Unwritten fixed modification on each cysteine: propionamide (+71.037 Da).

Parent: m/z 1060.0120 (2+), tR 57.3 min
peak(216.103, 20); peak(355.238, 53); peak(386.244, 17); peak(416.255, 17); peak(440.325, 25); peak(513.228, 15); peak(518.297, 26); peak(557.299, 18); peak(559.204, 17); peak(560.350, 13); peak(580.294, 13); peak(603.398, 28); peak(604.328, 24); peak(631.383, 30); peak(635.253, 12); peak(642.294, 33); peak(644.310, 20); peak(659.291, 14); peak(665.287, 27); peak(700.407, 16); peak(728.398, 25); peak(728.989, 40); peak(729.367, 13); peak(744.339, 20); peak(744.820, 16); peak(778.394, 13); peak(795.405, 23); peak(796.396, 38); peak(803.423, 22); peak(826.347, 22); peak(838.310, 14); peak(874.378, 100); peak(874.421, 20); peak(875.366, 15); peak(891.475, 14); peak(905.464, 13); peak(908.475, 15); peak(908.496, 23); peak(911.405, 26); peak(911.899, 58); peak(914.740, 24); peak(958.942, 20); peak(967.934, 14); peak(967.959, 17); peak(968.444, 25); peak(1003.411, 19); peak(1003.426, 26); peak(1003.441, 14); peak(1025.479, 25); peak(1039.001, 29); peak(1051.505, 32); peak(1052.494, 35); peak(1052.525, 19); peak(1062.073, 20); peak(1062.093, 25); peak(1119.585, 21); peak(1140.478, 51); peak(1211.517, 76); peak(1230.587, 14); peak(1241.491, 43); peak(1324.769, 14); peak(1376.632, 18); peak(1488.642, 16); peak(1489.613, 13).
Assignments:
mz,ion
355.238,b4
631.383,b6
642.294,y6
728.398,b7-NH3
744.820,y13++
826.347,y14++
874.378,y8
891.475,b8-NH3
908.496,b8
911.405,y16++
958.942,y17-H2O++
967.934,y17++
968.444,y17++ M+1
1003.426,y9
1051.505,parent-NH3++
1140.478,y10
1211.517,y11
1488.642,y13
Proposed peptide: AIIGLYNYAHEMTHGASDR - 0.99
Modified residues: none
Elemental formula: C92H139N27O29S
Theoretical neutral mass: 2117.9953 Da
Mass error: +6.7 ppm
Intensity explained: 38%
Bonds covered: 10 of 18
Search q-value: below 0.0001
Source protein: Nck-associated protein 1 (NCKAP1, Q9Y2A7)
Location: 155-173
Species: Homo sapiens
Precursor neutral mass: 2118.009 Da
Order taken from the database: A1-I2, N7-Y8, M12-T13, H14-R19

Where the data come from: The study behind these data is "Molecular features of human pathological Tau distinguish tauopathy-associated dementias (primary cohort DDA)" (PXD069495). The sample under study is from Homo sapiens. Recorded for this sample: material: cerebral cortex; clinical group: chronic traumatic encephalopathy; extract: sarkosyl-insoluble fraction. Protease for the digest: trypsin. Recorded on timsTOF Pro.